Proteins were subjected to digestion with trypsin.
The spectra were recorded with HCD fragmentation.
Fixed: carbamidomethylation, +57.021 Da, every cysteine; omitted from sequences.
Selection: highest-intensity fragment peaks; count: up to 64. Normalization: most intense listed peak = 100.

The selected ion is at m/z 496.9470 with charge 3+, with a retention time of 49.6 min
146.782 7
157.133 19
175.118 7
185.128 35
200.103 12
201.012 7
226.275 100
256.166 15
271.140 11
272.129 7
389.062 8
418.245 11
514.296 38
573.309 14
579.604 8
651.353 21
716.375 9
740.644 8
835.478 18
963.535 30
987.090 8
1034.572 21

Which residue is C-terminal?
Residue: arginine (R).

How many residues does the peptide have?
15 residues long.

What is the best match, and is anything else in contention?
LAAAQAGAAIHPLER (prob. 99%)

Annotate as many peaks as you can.
157.133 (a2), 175.118 (y1), 185.128 (b2), 200.103 (AQ internal), 256.166 (b3), 271.140 (AAQ internal), 418.245 (y7++), 514.296 (y4), 573.309 (y11-NH3++), 651.353 (y5), 835.478 (y7), 963.535 (y9), 1034.572 (y10)

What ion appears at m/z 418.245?
The identity of the m/z 418.245 peak is y7++: the last 7 residues (AIHPLER), charge 2+.

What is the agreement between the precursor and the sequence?
The computed m/z is 496.9476; the error is therefore -1.1 ppm.

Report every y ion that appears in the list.
y1, y4, y5, y7, y9 and y10.